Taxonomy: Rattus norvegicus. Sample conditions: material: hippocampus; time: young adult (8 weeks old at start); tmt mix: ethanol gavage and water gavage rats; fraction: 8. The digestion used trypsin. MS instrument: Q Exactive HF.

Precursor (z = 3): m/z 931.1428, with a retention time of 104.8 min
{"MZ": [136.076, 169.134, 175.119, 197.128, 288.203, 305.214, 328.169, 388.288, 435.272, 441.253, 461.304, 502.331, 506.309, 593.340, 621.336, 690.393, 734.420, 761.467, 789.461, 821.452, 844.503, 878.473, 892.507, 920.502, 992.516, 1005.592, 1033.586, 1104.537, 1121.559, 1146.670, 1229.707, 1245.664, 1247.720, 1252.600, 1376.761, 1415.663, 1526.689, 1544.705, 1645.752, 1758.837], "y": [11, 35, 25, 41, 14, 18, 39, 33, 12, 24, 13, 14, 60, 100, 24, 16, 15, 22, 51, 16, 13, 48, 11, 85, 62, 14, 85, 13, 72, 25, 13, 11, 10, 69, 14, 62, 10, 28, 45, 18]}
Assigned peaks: 175.12 (y1); 288.20 (y2); 435.27 (y3); 506.31 (y4); 621.34 (y5); 734.42 (y6); 821.45 (y7); 878.47 (y8); 992.52 (y9); 1121.56 (y10); 1252.60 (y11); 1415.66 (y12); 1544.71 (y13); 1645.75 (y14); 1758.84 (y15); 593.34 (b2); 690.39 (b3); 789.46 (b4); 920.50 (b5); 1033.59 (b6); 1146.67 (b7); 1247.72 (b8); 1376.76 (b9); 1104.54 (y10-NH3); 1526.69 (y13-H2O); 1229.71 (b8-H2O); 761.47 (a4); 892.51 (a5); 1005.59 (a6); 169.13 (PV-CO internal); 197.13 (PV internal); 328.17 (PVM internal); 441.25 (PVMI internal); 136.08 (Imm-Y); 305.21 (tag ion)
Likeliest peptide: C[Carbamidomethyl]K[TMTpro]PVMIITEYMENGSLDAFLR
Probability: 98%
Modified residues: carbamidomethylation on C1 and a TMTpro tag on K2
Molecular formula: C117[13C]7H200N28[15N]2O36S3
Calculated monoisotopic mass: 2790.4079 Da
Bonds covered: 19 of 20
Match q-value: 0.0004
Observed mass: 2790.407 Da